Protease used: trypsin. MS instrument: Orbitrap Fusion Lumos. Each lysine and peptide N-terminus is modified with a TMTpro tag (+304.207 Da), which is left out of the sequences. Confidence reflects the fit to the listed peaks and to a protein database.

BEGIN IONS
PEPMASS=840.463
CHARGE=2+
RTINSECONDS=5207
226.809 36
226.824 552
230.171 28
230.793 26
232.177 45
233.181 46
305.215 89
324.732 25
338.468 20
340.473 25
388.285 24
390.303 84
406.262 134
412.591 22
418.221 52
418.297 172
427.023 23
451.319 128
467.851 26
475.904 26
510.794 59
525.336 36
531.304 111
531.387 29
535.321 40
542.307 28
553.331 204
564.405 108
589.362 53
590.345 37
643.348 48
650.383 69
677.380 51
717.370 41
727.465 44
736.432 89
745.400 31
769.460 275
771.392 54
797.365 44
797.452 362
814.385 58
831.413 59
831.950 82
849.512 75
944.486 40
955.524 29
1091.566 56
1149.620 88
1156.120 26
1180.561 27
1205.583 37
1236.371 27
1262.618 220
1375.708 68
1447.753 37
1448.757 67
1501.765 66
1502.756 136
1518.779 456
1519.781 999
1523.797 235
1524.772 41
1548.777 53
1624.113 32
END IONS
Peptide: LGNFINGELWGR
Certainty: near certain
Molecular formula: C71[13C]7H119N19[15N]2O20 | Calculated monoisotopic mass: 1678.9116 Da | Explained intensity: 23% | Backbone bonds with an ion: 9 of 11
Marked peaks:
305.215 tag ion
390.303 a1
418.221 y3
418.297 b1
531.304 y4
589.362 b3
717.370 y6
736.432 b4
814.385 y7-NH3
831.413 y7
831.950 precursor-NH3²⁺
849.512 b5
944.486 y8
1091.566 y9
1149.620 b8
1205.583 y10
1262.618 y11
1448.757 b10